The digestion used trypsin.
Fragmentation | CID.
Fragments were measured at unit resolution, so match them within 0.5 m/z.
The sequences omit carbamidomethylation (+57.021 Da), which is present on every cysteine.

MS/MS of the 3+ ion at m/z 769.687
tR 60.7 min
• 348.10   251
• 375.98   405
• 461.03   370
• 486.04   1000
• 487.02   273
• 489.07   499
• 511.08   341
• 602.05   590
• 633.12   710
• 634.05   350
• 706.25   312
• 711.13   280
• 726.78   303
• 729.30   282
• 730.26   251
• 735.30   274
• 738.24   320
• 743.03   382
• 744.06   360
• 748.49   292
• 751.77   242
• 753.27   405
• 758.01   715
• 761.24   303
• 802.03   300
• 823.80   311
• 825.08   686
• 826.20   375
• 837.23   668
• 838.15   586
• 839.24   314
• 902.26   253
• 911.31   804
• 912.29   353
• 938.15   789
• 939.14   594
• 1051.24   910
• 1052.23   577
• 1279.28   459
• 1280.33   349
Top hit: ATIANM[+15.9949]SPEYGATM[+15.9949]GFFPVDR (prob. 60%) or something else (prob. 40%)
Matched peaks:
• 348.10   251 ?
• 375.98   405 ?
• 461.03   370 ?
• 486.04   1000 y4
• 487.02   273 y4 iso1
• 489.07   499 ?
• 511.08   341 ?
• 602.05   590 ?
• 633.12   710 y5
• 634.05   350 y5 iso1
• 706.25   312 ?
• 711.13   280 ?
• 726.78   303 b14-18^2
• 729.30   282 ?
• 730.26   251 ?
• 735.30   274 ?
• 738.24   320 ?
• 743.03   382 ?
• 744.06   360 ?
• 748.49   292 ?
• 751.77   242 ?
• 753.27   405 y13^2
• 758.01   715 ?
• 761.24   303 ?
• 802.03   300 y14^2 or b8
• 823.80   311 ?
• 825.08   686 ?
• 826.20   375 ?
• 837.23   668 y7
• 838.15   586 ?
• 839.24   314 ?
• 902.26   253 b17-18^2
• 911.31   804 b17^2
• 912.29   353 ?
• 938.15   789 ?
• 939.14   594 ?
• 1051.24   910 ?
• 1052.23   577 ?
• 1279.28   459 ?
• 1280.33   349 ?